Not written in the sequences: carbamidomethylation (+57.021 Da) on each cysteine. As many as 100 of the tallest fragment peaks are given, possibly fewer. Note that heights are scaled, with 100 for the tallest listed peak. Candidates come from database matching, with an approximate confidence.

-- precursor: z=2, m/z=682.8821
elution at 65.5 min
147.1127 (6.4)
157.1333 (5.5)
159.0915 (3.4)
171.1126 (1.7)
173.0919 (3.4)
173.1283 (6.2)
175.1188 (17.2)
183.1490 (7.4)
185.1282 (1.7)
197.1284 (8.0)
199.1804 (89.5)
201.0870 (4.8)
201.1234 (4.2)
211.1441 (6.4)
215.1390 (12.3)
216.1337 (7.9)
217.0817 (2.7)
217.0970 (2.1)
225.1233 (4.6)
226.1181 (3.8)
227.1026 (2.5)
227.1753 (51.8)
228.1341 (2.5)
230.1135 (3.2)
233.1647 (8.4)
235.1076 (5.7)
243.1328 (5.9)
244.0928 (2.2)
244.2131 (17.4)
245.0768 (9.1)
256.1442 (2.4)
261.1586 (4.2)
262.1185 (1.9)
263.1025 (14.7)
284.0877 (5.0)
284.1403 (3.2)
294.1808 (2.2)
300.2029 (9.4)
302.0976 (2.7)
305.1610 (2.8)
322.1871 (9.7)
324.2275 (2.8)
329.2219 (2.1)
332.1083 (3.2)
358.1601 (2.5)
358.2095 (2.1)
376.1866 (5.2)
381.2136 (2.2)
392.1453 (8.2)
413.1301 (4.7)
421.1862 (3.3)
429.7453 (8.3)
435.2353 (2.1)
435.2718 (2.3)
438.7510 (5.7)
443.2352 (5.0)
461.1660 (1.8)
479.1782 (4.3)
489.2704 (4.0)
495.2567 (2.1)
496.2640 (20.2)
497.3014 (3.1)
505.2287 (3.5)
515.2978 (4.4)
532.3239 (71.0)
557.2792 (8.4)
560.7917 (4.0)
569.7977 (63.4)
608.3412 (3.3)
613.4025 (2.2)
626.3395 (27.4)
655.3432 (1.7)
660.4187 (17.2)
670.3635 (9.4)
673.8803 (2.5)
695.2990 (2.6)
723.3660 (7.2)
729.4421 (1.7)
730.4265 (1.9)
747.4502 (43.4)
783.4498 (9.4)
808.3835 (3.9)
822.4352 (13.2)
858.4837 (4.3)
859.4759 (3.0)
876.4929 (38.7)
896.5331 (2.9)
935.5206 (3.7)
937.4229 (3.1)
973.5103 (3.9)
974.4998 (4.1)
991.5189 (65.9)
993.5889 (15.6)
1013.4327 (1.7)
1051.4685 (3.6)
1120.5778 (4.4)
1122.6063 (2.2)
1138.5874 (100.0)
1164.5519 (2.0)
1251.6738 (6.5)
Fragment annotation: 175.1188 is y1, 322.1871 is y2, 435.2718 is y3, 532.3239 is y4, 660.4187 is y5, 747.4502 is y6, 876.4929 is y7, 438.7510 is y7^2, 991.5189 is y8, 496.2640 is y8^2, 1138.5874 is y9, 569.7977 is y9^2, 1251.6738 is y10, 626.3395 is y10^2, 227.1753 is b2, 489.2704 is b4, 305.1610 is y2-17, 515.2978 is y4-17, 729.4421 is y6-18, 730.4265 is y6-17, 858.4837 is y7-18, 429.7453 is y7-18^2, 973.5103 is y8-18, 974.4998 is y8-17, 1120.5778 is y9-18, 560.7917 is y9-18^2, 199.1804 is a2, 673.8803 is parent-18^2, 183.1490 is int. PI-28, 211.1441 is int. PI, 216.1337 is int. SK, 217.0817 is int. ES, 233.1647 is int. LF-28, 235.1076 is int. FD-28, 245.0768 is int. DE, 261.1586 is int. LF, 263.1025 is int. FD, 332.1083 is int. DES, 358.2095 is int. PIF, 376.1866 is int. LFD, 392.1453 is int. FDE, 479.1782 is int. FDES, 505.2287 is int. LFDE
Peptide call: LLFDESKPIFR
Assignment confidence: very high
Runners-up: none
Modifications: none | Theoretical neutral mass: 1363.7500 Da | Precursor mass error: -0.2 ppm | Share of listed intensity explained: 75% | Cleavages seen: 10 of 10 | Protein: Purine nucleoside phosphorylase, putative (EHI_048740, C4M2Y7) | Organism: Entamoeba histolytica | Residues the ladder does not order: none
Likely interfering peptide: AELNELEEDFR (2+, m/z 682.82): 201.0870 is b2, 695.2990 is y5, 808.3835 is y6, 937.4229 is y7, 1051.4685 is y8, 1164.5519 is y9

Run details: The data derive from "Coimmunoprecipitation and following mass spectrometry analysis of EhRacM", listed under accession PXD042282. Sample origin: Entamoeba histolytica HM-1:IMSS. The sample: strain: HM-1:IMSS; material: trophozoites; genotype: empty vector (pEhEx-HA mock); treatment: DSP crosslinking; medium: BIS medium; extract: anti-HA co-immunoprecipitation eluate. Peptides were generated by digestion with trypsin. Acquired on Orbitrap Fusion Lumos.